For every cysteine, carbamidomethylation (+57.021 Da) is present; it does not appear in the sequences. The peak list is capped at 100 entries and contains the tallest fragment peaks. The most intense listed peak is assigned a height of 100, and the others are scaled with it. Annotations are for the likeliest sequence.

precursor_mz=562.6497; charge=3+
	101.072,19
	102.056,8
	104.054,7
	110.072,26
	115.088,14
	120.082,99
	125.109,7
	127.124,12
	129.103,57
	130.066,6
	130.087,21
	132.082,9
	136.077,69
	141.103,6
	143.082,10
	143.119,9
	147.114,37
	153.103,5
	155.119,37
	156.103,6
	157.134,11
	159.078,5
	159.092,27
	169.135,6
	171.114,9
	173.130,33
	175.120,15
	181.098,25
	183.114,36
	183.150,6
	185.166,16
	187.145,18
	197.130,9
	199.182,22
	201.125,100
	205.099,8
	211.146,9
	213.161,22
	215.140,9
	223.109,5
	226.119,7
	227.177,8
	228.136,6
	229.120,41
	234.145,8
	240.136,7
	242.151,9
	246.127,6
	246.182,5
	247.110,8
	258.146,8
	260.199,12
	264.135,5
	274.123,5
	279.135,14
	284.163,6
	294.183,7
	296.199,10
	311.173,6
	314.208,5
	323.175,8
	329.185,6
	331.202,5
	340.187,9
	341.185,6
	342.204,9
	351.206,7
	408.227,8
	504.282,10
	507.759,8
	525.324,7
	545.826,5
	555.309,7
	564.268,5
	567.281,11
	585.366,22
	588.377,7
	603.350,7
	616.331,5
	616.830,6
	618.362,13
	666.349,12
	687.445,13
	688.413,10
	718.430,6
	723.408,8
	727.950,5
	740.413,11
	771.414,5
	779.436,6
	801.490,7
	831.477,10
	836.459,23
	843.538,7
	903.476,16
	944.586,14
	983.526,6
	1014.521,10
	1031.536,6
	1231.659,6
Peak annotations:
- a(2)+, 201.125
- imm(Y), 136.077
- y(1)-H2O+, 129.103
- b(2)+, 229.120
- y(1)+, 147.114
- imm(H), 110.072
- y(1)-NH3+, 130.087
- imm(Q), 101.072
- y(7)+, 903.476
- y(2)+, 260.199
- y(6)+, 740.413
- y(8)-NH3+, 1014.521
- b(3)+, 342.204
- y(8)-NH3++, 507.759
- y(4)+, 525.324
- y(8)+, 1031.536
- int(SLQ), 329.185
- y(10)+, 1231.659
- int(SLQ-H2O), 311.173
- y(10)++ 13C, 616.830
- y(10)++, 616.331
- a(3)+, 314.208
Top hit: LDLLSLQYSQHQIK (very high, 99%)
Molecular formula: C76H124N20O23
Calculated monoisotopic mass: 1684.9148 Da
Intensity explained: 35%
Bond coverage: 9 of 13
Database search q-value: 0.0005
Protein match: Tubulin-binding prefolding complex subunit (YKE2, A0A1D8PU06)
Position in protein: 31-44
Taxon: Candida albicans
Observed mass: 1684.927 Da
Probable second peptide in the scan: AAFGLVSEGFK (2+, m/z 563.30): b(2)+ 143.082, y(2)+ 294.183, y(3)+ 351.206, y(5)+ 567.281, y(6)+ 666.349, y(7)+ 779.436, y(8)+ 836.459, y(9)+ 983.526

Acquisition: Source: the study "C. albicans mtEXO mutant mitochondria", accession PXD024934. Sample organism: Candida albicans. Sample details: material: isolated mitochondria; extract: FASP trypsin digest. enzyme=trypsin. Peptides were fragmented with HCD and the spectra were recorded on LTQ Orbitrap Elite.